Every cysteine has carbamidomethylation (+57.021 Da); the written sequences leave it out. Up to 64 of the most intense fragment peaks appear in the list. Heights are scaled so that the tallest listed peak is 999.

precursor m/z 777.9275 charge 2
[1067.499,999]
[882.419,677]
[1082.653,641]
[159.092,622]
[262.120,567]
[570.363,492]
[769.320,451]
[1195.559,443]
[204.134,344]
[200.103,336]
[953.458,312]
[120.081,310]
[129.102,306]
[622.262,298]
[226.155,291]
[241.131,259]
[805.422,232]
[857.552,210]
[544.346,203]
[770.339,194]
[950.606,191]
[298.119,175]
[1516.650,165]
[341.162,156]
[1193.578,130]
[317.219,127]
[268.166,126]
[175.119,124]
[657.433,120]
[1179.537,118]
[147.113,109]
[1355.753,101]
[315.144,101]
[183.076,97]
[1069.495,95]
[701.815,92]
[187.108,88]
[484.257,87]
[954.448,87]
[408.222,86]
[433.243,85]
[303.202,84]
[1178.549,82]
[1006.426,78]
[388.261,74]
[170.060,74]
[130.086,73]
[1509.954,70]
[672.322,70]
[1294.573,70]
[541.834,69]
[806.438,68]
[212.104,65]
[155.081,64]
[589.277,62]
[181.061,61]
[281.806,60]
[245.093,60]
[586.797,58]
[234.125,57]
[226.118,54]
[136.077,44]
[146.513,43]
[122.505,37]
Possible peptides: {"AQEGSPQTVIGAVIGK": "99%"}
Monoisotopic mass: 1553.8413 Da
Share of listed intensity explained: 23%
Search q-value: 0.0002
From protein: COP9 signalosome complex subunit 6 (LOC113492760, A0A7E5VD89)
Species: Trichoplusia ni
Measured neutral mass: 1553.840 Da
Order taken from the database: A1-Q2, E3-S5, P6-Q7, T8-V9, G11-V13
Ion assignments:
147.113 y1
204.134 y2
317.219 y3
544.346 y6
657.433 y7
857.552 y9
1082.653 y11
541.834 y11 2+
1355.753 y14
200.103 b2
129.102 y1-H2O
130.086 y1-NH3
187.108 y2-NH3
183.076 b2-NH3

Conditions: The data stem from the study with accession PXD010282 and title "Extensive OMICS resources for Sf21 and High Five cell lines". The study covers Spodoptera frugiperda and Trichoplusia ni. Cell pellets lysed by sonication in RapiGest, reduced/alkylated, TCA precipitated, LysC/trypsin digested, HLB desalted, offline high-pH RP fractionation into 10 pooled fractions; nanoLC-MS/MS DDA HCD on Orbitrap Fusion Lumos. Experimental condition: strain: High Five; material: cells; extract: tryptic peptides, high pH reversed-phase prefractionated; method: MaxQuant Andromeda peak list, HCD FTMS. The protease used was trypsin. Peaks come from MaxQuant's processed lists, in which most multiply charged fragments are given as 1+.